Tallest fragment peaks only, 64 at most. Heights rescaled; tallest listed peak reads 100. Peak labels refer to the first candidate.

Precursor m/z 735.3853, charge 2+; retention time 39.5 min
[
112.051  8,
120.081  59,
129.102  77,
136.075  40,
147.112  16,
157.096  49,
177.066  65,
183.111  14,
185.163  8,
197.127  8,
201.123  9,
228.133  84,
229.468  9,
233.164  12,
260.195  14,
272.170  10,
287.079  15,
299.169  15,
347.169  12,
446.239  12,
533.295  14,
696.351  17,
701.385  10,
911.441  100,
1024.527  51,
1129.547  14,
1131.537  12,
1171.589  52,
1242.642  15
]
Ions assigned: 120.081 immonium F; 129.102 a2; 136.075 immonium Y; 147.112 y1; 157.096 b2; 183.111 internal LS-H2O; 201.123 internal LS; 228.133 b3; 260.195 y2; 299.169 b4; 446.239 b5; 533.295 y5; 696.351 y6; 911.441 y8; 1024.527 y9; 1171.589 y10; 1242.642 y11
Interpretation: GVAAFLSQYSADLK (very strong)
PTMs: none
Formula: C67H104N16O21
Monoisotopic mass: 1468.7562 Da
Error: -0.1 ppm
Bond coverage: 9 of 13
Protein match: Thioredoxin peroxidase (VC_0731, Q9KTZ9)
Position in protein: 194-207
Species: Vibrio cholerae
Observed mass: 1468.756 Da

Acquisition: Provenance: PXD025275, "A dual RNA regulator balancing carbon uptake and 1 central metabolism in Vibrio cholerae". Organism(s): Vibrio cholerae O1 biovar El Tor str. N16961. Co-immunoprecipitation proteomics to identify proteins binding the small protein VcdP in Vibrio cholerae. Wild-type cells carrying an empty vector control or a SPA-tagged VcdP over-expression plasmid were pulled down with anti-FLAG antibody, in three replicates each. The sample: material: cell lysate immunoprecipitate; genotype: wild type with SPA-tagged vcdP over-expression plasmid; treatment: anti-FLAG pull-down; medium: LB; time: mid-log phase. Proteins were cut into peptides with trypsin. Recorded with HCD fragmentation (instrument: Q Exactive Plus).